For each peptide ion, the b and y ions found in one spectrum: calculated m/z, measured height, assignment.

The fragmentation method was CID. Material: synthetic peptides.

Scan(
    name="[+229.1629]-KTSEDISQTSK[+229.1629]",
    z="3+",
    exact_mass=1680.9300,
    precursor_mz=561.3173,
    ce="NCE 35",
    peaks=[(188.642, 1, "y1^2"), (230.160, 10, "b2^2"), (232.158, 2, "y2^2"), (273.676, 2, "b3^2"), (338.197, 12, "b4^2"), (346.711, 5, "y4^2"), (358.265, 2, "b1"), (376.276, 75, "y1"), (390.227, 16, "y5^2"), (395.711, 10, "b5^2"), (446.769, 9, "y6^2"), (452.253, 55, "b6^2"), (459.313, 7, "b2"), (463.308, 100, "y2"), (495.769, 33, "b7^2"), (504.282, 7, "y7^2"), (546.345, 37, "b3"), (610.322, 100, "b9^2"), (612.319, 4, "y9^2"), (653.838, 48, "b10^2"), (662.843, 1, "y10^2"), (675.387, 9, "b4"), (692.414, 10, "y4"), (779.446, 13, "y5"), (790.414, 8, "b5"), (892.530, 2, "y6"), (903.498, 25, "b6"), (990.531, 9, "b7")]
)

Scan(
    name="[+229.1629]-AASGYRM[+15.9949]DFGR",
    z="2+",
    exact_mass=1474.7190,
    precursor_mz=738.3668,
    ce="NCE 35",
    peaks=[(301.207, 1, "b1"), (372.244, 2, "b2"), (379.209, 100, "y3"), (459.276, 2, "b3"), (494.236, 2, "y4"), (549.266, 4, "b8^2"), (622.800, 1, "b9^2"), (641.271, 2, "y5"), (651.311, 6, "b10^2"), (679.361, 2, "b5"), (835.462, 3, "b6"), (982.498, 1, "b7"), (1017.457, 1, "y8"), (1097.525, 69, "b8"), (1301.615, 4, "b10")]
)

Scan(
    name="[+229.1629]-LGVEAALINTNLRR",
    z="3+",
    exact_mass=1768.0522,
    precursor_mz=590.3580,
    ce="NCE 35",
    peaks=[(175.119, 6, "y1"), (279.677, 2, "y4^2"), (330.201, 4, "y5^2"), (331.220, 1, "y2"), (343.254, 8, "b1"), (387.222, 10, "y6^2"), (400.276, 4, "b2"), (444.304, 9, "y3"), (499.344, 10, "b3"), (500.307, 7, "y8^2"), (535.825, 5, "y9^2"), (558.347, 3, "y4"), (571.344, 30, "y10^2"), (628.387, 33, "b4"), (635.865, 6, "y11^2"), (659.395, 3, "y5"), (685.399, 4, "y12^2"), (699.424, 29, "b5"), (713.910, 53, "y13^2"), (770.461, 80, "b6"), (773.438, 10, "y6"), (797.978, 100, "b13^2"), (883.545, 41, "b7"), (886.522, 3, "y7"), (996.629, 7, "b8"), (1110.672, 1, "b9"), (1438.847, 1, "b12")]
)

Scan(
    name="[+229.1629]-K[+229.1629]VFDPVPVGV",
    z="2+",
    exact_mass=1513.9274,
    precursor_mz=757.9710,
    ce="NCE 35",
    peaks=[(371.229, 49, "y4"), (523.326, 10, "b5^2"), (567.350, 21, "y6"), (572.860, 72, "b6^2"), (587.428, 3, "b1"), (621.387, 16, "b7^2"), (670.921, 73, "b8^2"), (682.377, 2, "y7"), (686.497, 3, "b2"), (699.431, 33, "b9^2"), (833.565, 6, "b3"), (948.592, 72, "b4"), (1045.645, 2, "b5"), (1144.713, 100, "b6")]
)

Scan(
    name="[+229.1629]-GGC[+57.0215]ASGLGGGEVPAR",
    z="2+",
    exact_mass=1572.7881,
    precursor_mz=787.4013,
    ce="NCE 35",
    peaks=[(287.192, 3, "b1"), (343.209, 19, "y3"), (344.213, 6, "b2"), (442.277, 63, "y4"), (504.244, 15, "b3"), (571.320, 4, "y5"), (575.281, 15, "b4"), (615.798, 10, "y13^2"), (628.341, 5, "y6"), (644.309, 4, "y14^2"), (662.313, 20, "b5"), (685.363, 8, "y7"), (719.334, 21, "b6"), (742.384, 48, "y8"), (832.418, 35, "b7"), (855.468, 6, "y9"), (889.440, 13, "b8"), (912.490, 22, "y10"), (946.461, 9, "b9"), (999.522, 22, "y11"), (1003.483, 10, "b10"), (1070.559, 13, "y12"), (1132.525, 100, "b11"), (1230.590, 5, "y13"), (1231.594, 54, "b12"), (1287.611, 9, "y14"), (1328.647, 1, "b13"), (1399.684, 12, "b14")]
)

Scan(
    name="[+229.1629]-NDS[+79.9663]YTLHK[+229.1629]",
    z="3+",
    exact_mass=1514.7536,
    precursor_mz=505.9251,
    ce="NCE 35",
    peaks=[(257.171, 83, "y2^2"), (344.213, 3, "b1"), (364.237, 22, "y4^2"), (376.276, 100, "y1"), (459.240, 44, "b2"), (513.335, 77, "y2"), (529.268, 29, "y6^2"), (570.750, 21, "b7^2"), (586.781, 9, "y7^2"), (626.238, 15, "b3"), (727.466, 2, "y4"), (789.302, 2, "b4"), (890.349, 7, "b5"), (1003.434, 4, "b6")]
)